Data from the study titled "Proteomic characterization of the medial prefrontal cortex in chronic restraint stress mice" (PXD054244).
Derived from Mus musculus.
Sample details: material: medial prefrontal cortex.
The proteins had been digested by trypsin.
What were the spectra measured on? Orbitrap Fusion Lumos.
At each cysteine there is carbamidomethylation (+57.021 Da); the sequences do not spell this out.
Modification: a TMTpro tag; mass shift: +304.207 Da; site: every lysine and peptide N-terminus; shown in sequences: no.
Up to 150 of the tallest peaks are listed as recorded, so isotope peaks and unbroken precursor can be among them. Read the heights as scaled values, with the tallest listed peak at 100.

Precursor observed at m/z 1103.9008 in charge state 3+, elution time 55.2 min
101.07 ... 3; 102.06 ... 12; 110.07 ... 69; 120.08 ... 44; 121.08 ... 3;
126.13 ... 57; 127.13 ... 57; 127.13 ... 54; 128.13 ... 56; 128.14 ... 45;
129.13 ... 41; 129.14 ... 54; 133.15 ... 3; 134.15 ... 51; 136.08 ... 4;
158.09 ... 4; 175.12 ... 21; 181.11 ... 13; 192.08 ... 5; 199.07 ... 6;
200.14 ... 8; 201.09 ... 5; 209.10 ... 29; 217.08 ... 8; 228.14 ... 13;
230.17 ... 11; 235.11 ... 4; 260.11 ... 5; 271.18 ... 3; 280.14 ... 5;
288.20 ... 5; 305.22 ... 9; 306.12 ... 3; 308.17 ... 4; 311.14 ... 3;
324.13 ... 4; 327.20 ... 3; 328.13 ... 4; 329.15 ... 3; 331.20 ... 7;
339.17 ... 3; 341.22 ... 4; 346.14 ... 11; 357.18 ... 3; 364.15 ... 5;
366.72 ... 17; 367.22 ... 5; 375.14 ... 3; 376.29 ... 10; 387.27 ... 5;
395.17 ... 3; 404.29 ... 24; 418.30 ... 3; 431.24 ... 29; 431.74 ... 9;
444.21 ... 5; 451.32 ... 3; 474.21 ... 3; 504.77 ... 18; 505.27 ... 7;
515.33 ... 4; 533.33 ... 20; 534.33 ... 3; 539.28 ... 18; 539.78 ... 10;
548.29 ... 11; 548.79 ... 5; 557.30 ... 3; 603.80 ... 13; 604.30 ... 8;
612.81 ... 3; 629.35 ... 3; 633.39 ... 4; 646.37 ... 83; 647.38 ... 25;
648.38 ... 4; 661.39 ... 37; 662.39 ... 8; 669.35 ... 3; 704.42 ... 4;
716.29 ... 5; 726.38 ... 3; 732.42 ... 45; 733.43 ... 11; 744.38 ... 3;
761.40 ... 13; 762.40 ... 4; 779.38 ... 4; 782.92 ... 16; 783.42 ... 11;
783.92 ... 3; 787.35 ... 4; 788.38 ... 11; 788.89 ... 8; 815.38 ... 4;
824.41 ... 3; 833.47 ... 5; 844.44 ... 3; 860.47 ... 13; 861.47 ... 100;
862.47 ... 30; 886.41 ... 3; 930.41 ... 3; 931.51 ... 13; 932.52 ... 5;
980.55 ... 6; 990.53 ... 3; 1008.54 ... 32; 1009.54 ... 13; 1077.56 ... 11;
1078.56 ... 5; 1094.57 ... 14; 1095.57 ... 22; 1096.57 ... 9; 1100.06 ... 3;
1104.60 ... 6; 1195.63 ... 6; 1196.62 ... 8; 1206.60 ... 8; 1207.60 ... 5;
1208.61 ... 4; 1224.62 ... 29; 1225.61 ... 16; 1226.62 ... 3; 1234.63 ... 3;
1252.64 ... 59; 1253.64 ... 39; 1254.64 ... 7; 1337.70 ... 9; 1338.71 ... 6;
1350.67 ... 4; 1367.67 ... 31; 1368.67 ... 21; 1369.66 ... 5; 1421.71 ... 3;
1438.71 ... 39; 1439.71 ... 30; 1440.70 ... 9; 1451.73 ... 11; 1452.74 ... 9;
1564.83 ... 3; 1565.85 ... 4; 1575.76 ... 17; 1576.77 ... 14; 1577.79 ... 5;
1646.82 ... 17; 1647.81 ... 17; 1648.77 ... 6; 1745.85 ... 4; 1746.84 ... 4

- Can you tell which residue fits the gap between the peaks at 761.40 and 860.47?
  Observed 99.07, residue mass 99.07, matched to valine (V).

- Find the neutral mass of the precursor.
  That works out to 3308.681 Da: (m/z − 1.00728) × 3.

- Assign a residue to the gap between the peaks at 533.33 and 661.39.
  The difference is 128.06, which corresponds to glutamine (Q), residue mass 128.06.

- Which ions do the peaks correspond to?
  101.07 = imm Q, 102.06 = imm E, 110.07 = imm H, 120.08 = imm F, 121.08 = imm F iso1, 126.13 = reporter, 127.13 = reporter, 127.13 = reporter, 128.13 = reporter, 128.14 = reporter, 129.13 = reporter, 129.14 = reporter, 133.15 = reporter, 134.15 = reporter, 136.08 = imm Y, 158.09 = y1-NH3, 175.12 = y1, 181.11 = internal AH-CO, 200.14 = internal LN-CO, 201.09 = internal AE, 209.10 = internal AH, 228.14 = internal LN, 235.11 = internal FS, 260.11 = internal MQ, 271.18 = y2-NH3, 280.14 = internal AHA, 288.20 = y2, 305.22 = tag ion, 308.17 = internal VAH, 311.14 = internal EQA-H2O, 324.13 = internal HAD, 327.20 = internal NLV, 329.15 = internal EQA, 339.17 = internal ELN-H2O, 341.22 = internal LNL, 346.14 = internal EFS-H2O, 357.18 = internal ELN, 364.15 = internal EFS, 375.14 = internal DMQ, 376.29 = a1, 387.27 = y3, 395.17 = internal AHAD, 404.29 = b1, 444.21 = internal SELN, 474.21 = internal VDMQ, 515.33 = y4, 533.33 = b2, 534.33 = b2 iso1, 629.35 = y5-NH3, 633.39 = a3, 646.37 = y5, 647.38 = y5 iso1, 648.38 = y5 iso2, 661.39 = b3, 662.39 = b3 iso1, 732.42 = b4, 733.43 = b4 iso1, 744.38 = y6-NH3, 761.40 = y6, 762.40 = y6 iso1, 779.38 = y14-H2O++, 788.38 = y14++, 788.89 = y14++ iso1, 815.38 = y15-NH3++, 833.47 = a5, 844.44 = b5-NH3, 860.47 = y7, 861.47 = b5, 862.47 = b5 iso1, 931.51 = y8, 932.52 = y8 iso1, 980.55 = a6, 990.53 = b6-H2O, 1008.54 = b6, 1009.54 = b6 iso1, 1077.56 = b7-H2O, 1078.56 = b7-H2O iso1, 1094.57 = y9, 1095.57 = b7, 1096.57 = b7 iso1, 1100.06 = b18-NH3++, 1195.63 = y10, 1196.62 = a8, 1206.60 = b8-H2O, 1207.60 = b8-H2O iso1, 1208.61 = b8-H2O iso2, 1224.62 = b8, 1225.61 = b8 iso1, 1234.63 = y11-H2O, 1252.64 = y11, 1253.64 = y11 iso1, 1254.64 = y11 iso2, 1337.70 = b9, 1367.67 = y12, 1368.67 = y12 iso1, 1369.66 = y12 iso2, 1438.71 = y13, 1439.71 = y13 iso1, 1440.70 = y13 iso2, 1451.73 = b10, 1452.74 = b10 iso1, 1564.83 = b11, 1565.85 = b11 iso1, 1575.76 = y14, 1576.77 = y14 iso1, 1646.82 = y15, 1647.81 = y15 iso1, 1745.85 = y16

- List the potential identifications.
  VEQAEFSELNLVAHADGTYAVDMQVLR
Match probability: 99%
Not ruled out: none in contention